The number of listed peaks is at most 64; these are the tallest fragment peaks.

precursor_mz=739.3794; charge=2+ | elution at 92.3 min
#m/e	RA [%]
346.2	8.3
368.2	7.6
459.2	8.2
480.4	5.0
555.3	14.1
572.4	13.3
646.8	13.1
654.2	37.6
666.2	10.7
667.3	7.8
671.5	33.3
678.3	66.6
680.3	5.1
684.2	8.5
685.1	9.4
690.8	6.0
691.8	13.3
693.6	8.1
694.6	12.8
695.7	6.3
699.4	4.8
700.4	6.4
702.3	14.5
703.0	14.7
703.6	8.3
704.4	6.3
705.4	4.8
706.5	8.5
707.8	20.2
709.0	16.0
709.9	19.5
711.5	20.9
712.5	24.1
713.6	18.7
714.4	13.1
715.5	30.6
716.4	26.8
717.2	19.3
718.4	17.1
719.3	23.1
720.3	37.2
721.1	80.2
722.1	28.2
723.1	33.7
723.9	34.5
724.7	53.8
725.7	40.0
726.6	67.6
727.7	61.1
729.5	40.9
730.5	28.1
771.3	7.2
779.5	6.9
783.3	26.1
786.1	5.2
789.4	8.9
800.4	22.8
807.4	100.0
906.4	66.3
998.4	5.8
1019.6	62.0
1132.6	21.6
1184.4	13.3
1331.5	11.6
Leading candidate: ANC(cam)ILVEPTWFK (confidence 0.99)
Modified residues: carbamidomethylation on C3
Calculated monoisotopic mass: 1476.7435 Da
Precursor mass error: +0.5 ppm
Intensity explained: 33%
Bond coverage: 8 of 11
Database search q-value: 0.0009
Source protein: MIOREX complex component 3 (MRX3, P38172)
Protein positions: 251-262
Order not shown by the fragments: A1-N2, P8-T9, W10-F11
Identified fragments:
807.4,y6
678.3,y5
906.4,y7
1019.6,y8
671.5,b6
783.3,b7-NH3
800.4,b7
1132.6,y9
555.3,b5-NH3
572.4,b5
646.8,y10++
1331.5,b11
789.4,y6-H2O
346.2,b3
459.2,b4
998.4,b9
480.4,y3

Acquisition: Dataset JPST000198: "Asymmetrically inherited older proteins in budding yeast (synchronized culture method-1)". Origin (species): Saccharomyces cerevisiae. The study looks for older proteins that are asymmetrically kept by budding yeast mother cells during division. Cells were synchronized in G1 with alpha-factor mating pheromone, then grown through one cycle while newly made proteins were labelled with a stable isotope amino acid. Mother and daughter cells were then separated and analysed in three datasets, each split into fractions. The sample: material: daughter cells; treatment: alpha-factor synchronization; time: one cell cycle after G1 release; fraction: fraction 12. Digestion of the proteins employed trypsin. The experiment used LTQ Orbitrap as its mass spectrometer. Fragment masses are of low resolution, good to about 0.5 m/z.